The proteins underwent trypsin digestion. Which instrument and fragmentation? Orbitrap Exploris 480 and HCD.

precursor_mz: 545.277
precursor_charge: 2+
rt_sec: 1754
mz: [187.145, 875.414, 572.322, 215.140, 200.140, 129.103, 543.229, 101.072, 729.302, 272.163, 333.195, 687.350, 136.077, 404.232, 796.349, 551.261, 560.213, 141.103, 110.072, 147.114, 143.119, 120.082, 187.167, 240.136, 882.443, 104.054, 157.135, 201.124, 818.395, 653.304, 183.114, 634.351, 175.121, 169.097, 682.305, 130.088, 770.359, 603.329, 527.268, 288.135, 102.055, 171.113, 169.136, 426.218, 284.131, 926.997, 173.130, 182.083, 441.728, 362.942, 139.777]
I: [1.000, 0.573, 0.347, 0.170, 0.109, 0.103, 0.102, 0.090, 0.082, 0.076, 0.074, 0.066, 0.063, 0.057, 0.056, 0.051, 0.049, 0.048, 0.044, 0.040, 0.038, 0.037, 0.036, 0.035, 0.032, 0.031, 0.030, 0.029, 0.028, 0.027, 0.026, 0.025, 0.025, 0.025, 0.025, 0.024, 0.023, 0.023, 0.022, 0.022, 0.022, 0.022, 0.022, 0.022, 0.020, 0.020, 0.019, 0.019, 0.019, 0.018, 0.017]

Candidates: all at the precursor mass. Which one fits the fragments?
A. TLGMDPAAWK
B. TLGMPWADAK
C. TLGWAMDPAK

Option: A; peptide: TLGMDPAAWK.

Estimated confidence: 0.99
Fragment ions: 104.054 [imm. M]; 129.103 [y1-H2O]; 130.088 [y1-NH3]; 141.103 [internal PA-CO]; 143.119 [internal LG-CO]; 147.114 [y1]; 169.097 [internal PA]; 171.113 [internal LG]; 187.145 [a2]; 215.140 [b2]; 240.136 [internal PAA]; 272.163 [b3]; 333.195 [y2]; 404.232 [y3]; 426.218 [internal PAAW]; 572.322 [y5]; 687.350 [y6]; 818.395 [y7]; 875.414 [y8]